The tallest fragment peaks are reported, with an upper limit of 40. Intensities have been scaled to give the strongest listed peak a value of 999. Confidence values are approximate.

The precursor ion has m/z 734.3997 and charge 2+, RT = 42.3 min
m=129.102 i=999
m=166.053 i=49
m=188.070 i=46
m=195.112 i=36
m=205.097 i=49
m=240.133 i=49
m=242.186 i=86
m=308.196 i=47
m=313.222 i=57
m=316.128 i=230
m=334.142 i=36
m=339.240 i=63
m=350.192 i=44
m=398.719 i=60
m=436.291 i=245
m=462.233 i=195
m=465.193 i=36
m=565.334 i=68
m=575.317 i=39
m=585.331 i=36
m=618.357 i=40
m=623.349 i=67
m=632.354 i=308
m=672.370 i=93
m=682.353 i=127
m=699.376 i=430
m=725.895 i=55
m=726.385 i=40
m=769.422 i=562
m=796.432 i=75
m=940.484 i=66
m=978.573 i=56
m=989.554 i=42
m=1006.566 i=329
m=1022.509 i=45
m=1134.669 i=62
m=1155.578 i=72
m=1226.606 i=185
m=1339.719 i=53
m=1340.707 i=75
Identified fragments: [(205.097, "y1 +W"), (334.142, "y2 +E"), (462.233, "y3 +K"), (575.317, "y4 +L"), (672.370, "y5 +P"), (769.422, "y6 +P"), (940.484, "y8 +GN"), (1155.578, "y10 +SQ"), (1226.606, "y11 +A"), (242.186, "b2 +KL"), (313.222, "b3 +A"), (585.331, "b6 +SQG"), (699.376, "b7 +N"), (350.192, "b7 2+"), (796.432, "b8 +P"), (398.719, "b8 2+"), (1006.566, "b10 +PL"), (1134.669, "b11 +K"), (632.354, "b12 2+ +E"), (316.128, "y2-H2O"), (682.353, "b7-NH3"), (623.349, "b12-H2O 2+"), (978.573, "a10"), (195.112, "int PP"), (308.196, "int PPL"), (339.240, "int PLK"), (436.291, "int PPLK"), (565.334, "int PPLKE")]
Proposed peptide: KLASQGNPPLKEW (confidence 99%)
Chemical formula: C67H106N18O19
Monoisotopic mass: 1466.7882 Da
Precursor error: -2.3 ppm
Matched intensity: 71%
Bond coverage: 10 of 12
From protein: Peroxisomal bifunctional enzyme (EHHADH, Q08426)
Organism: Homo sapiens
Precursor neutral mass: 1466.785 Da
Order taken from the database: K1-L2, S4-Q5

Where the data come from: This sample is of Homo sapiens origin. Peptide fragmentation: HCD.